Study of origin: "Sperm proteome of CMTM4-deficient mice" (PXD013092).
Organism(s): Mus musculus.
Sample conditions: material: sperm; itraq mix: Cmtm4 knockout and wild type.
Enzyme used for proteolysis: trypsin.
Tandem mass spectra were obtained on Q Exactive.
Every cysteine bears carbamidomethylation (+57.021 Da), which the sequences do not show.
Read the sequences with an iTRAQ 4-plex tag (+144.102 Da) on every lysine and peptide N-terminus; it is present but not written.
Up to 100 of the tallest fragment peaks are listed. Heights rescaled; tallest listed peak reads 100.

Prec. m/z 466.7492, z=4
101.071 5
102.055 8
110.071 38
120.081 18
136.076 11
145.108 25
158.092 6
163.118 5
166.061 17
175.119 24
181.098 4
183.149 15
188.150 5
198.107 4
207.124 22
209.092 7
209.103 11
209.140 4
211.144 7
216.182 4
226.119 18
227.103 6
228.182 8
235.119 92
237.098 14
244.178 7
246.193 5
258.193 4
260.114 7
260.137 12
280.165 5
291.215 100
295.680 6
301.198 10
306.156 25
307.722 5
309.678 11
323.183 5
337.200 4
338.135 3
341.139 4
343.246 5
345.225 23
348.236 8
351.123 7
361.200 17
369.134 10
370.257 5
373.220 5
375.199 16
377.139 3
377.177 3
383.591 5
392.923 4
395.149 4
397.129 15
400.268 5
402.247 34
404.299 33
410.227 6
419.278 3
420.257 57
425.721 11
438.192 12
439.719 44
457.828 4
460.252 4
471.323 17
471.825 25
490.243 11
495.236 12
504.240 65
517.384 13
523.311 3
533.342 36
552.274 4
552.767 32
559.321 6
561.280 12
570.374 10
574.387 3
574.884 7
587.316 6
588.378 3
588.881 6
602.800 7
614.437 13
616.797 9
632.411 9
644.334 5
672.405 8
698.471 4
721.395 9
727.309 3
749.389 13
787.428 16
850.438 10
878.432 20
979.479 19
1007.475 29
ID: RYGPMEEPQVIEK [fairly confident, 90%]
PTMs: only the fixed ones
Elemental formula: C77[13C]6H134N20[15N]2O24S
Mass error: -6.8 ppm
Explained intensity: 42%
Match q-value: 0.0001
Taxon: Mus musculus
Assignments:
- y_1, 291.22
- b_7^2, 504.24
- y_2, 420.26
- b_6^2, 439.72
- y_3, 533.34
- y_2-H2O, 402.25
- b_8^2, 552.77
- b_7, 1007.48
- tag ion, 145.11
- b_6, 878.43
- a_7, 979.48
- b_5^2, 375.20
- b_5, 749.39
- b_7-H2O^2, 495.24
- imm(Y), 136.08
- b_4^2, 309.68
- a_6, 850.44
- y_4, 632.41
- b_9^2, 616.80
- a_5, 721.40
- imm(E), 102.06
- imm(Q), 101.07